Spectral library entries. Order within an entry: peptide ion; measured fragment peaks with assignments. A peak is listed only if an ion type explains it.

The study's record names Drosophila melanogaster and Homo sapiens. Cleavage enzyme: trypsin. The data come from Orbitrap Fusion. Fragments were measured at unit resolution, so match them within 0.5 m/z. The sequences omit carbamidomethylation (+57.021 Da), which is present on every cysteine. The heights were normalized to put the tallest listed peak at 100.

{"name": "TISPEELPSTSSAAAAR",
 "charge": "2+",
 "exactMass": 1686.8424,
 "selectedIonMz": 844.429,
 "MZ": [175.11,187.07,215.02,300.06,399.11,516.25,633.23,639.23,737.36,752.14,770.37,835.64,918.33,919.30,1031.40,1032.47],
 "relInt": [8,19,13,8,9,6,6,8,8,6,7,8,100,71,16,9],
 "label": ["y1","a2","b2","y3-NH3","b4","y11 2+","y7","b6-H2O","y15 2+","b7-H2O","b7","precursor-H2O 2+","y10","y10 M+1","y11","y11 M+1"]}
Reliability: 99%

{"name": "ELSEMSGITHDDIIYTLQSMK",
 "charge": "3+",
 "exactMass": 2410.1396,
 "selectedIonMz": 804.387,
 "MZ": [136.04,147.09,215.15,243.12,365.15,441.13,493.18,606.29,707.24,708.31,732.53,783.31,839.54,868.07,870.32,871.34,911.57,977.11,983.40,984.43,1085.12],
 "relInt": [19,22,100,23,24,23,14,25,27,16,22,20,11,24,52,29,61,52,24,12,75],
 "label": ["Imm-Y","y1","a2","b2","y3","b4-H2O","y4","y5","y6","y6 M+1","y12 2+","y13 2+","y14 2+","y15 2+","y7","y7 M+1","y16 2+","y17 2+","y8","y8 M+1","y19 2+"]}
Reliability: 99%

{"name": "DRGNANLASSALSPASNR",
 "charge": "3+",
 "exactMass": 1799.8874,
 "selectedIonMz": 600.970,
 "MZ": [175.12,244.10,314.73,316.10,371.23,406.79,447.19,484.72,520.30,529.25,544.24,545.23,595.16,628.20,631.26,632.27,713.33,741.32,742.34,744.30,745.29,812.33,815.34,902.35,986.35,989.38,1057.41],
 "relInt": [26,12,19,14,48,33,11,23,21,17,93,23,14,48,100,19,11,39,17,61,15,23,19,15,12,24,21],
 "label": ["y1","a2","b6 2+","y6 2+","b7 2+","b8 2+","y4","b10-H2O 2+","b11-H2O 2+","b11 2+","y5","y5 M+1","precursor-H2O 3+","b6","y6","y6 M+1","b15 2+ or a7","b7","b7 M+1","y7","y7 M+1","b8","y8","y9","b10","y10","b11"]}
Reliability: 99%

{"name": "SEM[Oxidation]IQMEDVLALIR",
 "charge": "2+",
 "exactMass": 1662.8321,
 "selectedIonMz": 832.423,
 "MZ": [175.08,217.07,288.14,346.15,364.08,401.23,472.19,585.29,605.18,799.37,823.40,928.33,980.32,1059.45,1060.39,1187.53,1188.47],
 "relInt": [61,28,33,27,85,34,37,37,36,50,29,69,36,100,38,75,33],
 "label": ["y1","b2","y2","b3-H2O","b3","y3","y4","y5","b5","y7","precursor-H2O 2+","y8","b8","y9","y9 M+1","y10","y10 M+1"]}
Reliability: 99%